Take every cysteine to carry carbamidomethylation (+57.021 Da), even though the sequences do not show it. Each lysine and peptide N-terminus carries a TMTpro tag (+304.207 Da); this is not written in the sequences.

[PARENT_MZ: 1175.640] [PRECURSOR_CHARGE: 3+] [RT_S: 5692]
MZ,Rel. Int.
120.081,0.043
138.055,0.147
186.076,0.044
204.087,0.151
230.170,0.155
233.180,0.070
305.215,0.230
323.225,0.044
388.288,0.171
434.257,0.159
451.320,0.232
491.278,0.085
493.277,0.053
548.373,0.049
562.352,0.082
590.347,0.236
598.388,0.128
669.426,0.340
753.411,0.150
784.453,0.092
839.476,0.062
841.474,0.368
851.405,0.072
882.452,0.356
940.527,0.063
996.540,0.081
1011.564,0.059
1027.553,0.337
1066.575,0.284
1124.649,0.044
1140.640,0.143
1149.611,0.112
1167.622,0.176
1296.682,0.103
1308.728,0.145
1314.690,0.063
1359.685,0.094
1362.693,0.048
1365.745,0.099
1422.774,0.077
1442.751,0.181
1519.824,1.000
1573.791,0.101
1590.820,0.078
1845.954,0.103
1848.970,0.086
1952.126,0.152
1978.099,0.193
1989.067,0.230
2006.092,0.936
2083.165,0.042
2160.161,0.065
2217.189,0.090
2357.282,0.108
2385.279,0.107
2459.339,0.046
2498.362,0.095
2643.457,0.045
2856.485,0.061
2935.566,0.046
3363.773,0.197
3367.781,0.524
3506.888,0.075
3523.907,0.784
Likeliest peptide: EGVYELATFQMKPGGPALWGDAFK
ID confidence: very strong
Modified residues: only the fixed ones
Molecular formula: C146[13C]21H253N31[15N]6O43S
Share of listed intensity explained: 71%
Backbone bonds with an ion: 21 of 23
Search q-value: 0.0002
Neutral mass: 3523.898 Da
Stretches of unproven order: L6-A7, P16-A17
Annotated peaks:
120.08: immonium F
305.22: tag ion
434.26: b1
451.32: y1
491.28: b2
493.28: PGGPAL internal
562.35: a3
590.35: b3
598.39: y2
669.43: y3
753.41: b4
784.45: y4
839.48: FQMK internal
841.47: y5
882.45: b5
1027.55: y6
1066.58: b7
1140.64: y7
1149.61: b8-H2O
1167.62: b8
1296.68: b9-H2O
1308.73: y9
1314.69: b9
1365.75: y10
1422.77: y11
1442.75: b10
1519.82: y12
1573.79: b11
1952.13: y13
1978.10: a12
1989.07: b12-NH3
2006.09: b12
2083.17: y14
2160.16: b14
2217.19: b15
2357.28: a17
2385.28: b17
2459.34: y17
2498.36: b18
2643.46: y19
2856.49: b21
2935.57: y21

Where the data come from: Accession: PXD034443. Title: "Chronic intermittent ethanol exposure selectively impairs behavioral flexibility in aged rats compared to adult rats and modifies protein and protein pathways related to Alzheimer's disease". Source organism: Rattus norvegicus. Sample details: material: hippocampus; time: young adult (8 weeks old at start); tmt mix: ethanol gavage and water gavage rats; fraction: 13. Digested with trypsin. MS/MS acquired on Q Exactive HF.